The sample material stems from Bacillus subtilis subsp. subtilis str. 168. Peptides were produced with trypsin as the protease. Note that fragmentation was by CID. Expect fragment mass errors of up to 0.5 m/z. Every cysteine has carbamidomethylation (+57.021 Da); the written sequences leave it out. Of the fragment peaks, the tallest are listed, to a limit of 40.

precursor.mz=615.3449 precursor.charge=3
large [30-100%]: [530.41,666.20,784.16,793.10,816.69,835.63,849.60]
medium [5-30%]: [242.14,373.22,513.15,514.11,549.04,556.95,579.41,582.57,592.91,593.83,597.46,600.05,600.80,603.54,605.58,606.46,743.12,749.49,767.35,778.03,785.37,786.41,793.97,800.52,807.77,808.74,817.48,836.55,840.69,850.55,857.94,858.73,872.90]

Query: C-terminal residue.
K = lysine.

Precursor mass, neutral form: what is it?
The m/z less the proton mass (1.00728), all multiplied by 3, is 1843.013 Da.

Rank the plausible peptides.
VLSVDRDNERISLSIK (98%)

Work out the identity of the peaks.
530.41 -> y9++, 666.20 -> y11++, 872.90 -> y15++, 582.57 -> y15+++, 514.11 -> b5+, 592.91 -> b10++, 749.49 -> b13++, 793.10 -> b14++, 849.60 -> b15++, 242.14 -> y2-H2O+, 767.35 -> b7-H2O+, 784.16 -> b14-H2O++, 816.69 -> y14++ or y7+

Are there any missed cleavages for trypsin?
2 missed: after R6 and R10.

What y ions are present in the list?
y9, y11 and y15.

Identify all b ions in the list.
b5, b10, b13, b14 and b15.